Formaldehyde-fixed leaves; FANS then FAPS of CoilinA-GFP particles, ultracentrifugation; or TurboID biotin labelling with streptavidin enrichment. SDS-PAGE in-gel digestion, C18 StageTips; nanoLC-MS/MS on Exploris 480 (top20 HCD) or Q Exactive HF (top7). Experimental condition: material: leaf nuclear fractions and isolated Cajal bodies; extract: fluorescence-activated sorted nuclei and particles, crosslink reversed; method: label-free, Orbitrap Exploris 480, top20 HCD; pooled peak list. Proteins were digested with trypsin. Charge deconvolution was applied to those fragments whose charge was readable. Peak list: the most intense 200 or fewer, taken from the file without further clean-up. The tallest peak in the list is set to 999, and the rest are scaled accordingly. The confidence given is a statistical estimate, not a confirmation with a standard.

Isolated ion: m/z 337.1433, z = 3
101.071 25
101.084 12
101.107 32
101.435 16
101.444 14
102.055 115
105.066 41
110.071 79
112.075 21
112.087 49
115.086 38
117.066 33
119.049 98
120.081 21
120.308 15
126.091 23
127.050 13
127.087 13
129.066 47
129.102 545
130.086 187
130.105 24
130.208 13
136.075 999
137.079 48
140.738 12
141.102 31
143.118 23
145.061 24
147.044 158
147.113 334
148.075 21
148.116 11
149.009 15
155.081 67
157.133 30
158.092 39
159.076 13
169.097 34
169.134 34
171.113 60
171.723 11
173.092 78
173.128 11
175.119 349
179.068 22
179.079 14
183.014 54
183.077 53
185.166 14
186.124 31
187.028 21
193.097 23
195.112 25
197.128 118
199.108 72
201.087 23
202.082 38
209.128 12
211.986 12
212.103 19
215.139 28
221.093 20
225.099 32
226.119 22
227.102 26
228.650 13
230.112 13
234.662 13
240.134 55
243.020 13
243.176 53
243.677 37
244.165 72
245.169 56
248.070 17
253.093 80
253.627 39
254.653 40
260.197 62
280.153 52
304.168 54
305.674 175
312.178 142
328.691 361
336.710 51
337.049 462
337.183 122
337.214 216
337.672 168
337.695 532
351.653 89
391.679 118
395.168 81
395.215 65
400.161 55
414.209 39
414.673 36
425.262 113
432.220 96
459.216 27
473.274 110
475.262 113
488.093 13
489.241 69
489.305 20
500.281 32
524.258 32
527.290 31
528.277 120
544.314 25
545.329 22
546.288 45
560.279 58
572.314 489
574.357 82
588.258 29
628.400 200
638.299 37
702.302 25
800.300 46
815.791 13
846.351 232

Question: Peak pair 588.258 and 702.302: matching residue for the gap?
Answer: The gap is 114.044, which matches asparagine (N), residue mass 114.043.

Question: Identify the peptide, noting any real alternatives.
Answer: YGSNEM(+15.99)HR [secure]

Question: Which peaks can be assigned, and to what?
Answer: 175.119: y1; 312.178: y2; 459.216: y3; 230.112: y3²⁺; 588.258: y4; 702.302: y5; 351.653: y5²⁺; 395.168: y6²⁺; 846.351: y7; 221.093: b2; 158.092: y1-NH3; 395.215: y3-CH4SO; 524.258: y4-CH4SO; 638.299: y5-CH4SO; 414.673: y7-H2O²⁺; 193.097: a2; 102.055: immonium E; 110.071: immonium H; 112.087: immonium R-NH3; 136.075: immonium Y; 137.079: immonium Y isotope

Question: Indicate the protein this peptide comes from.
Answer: Nuclear pore complex protein (LOC104246045, A0A1U7YAE8, Nicotiana sylvestris), residues 163 to 170; it is shared, with other genes numbering 5.

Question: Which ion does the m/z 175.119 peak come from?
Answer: The peak at m/z 175.119 is y1: the last residue (R), charge 1+.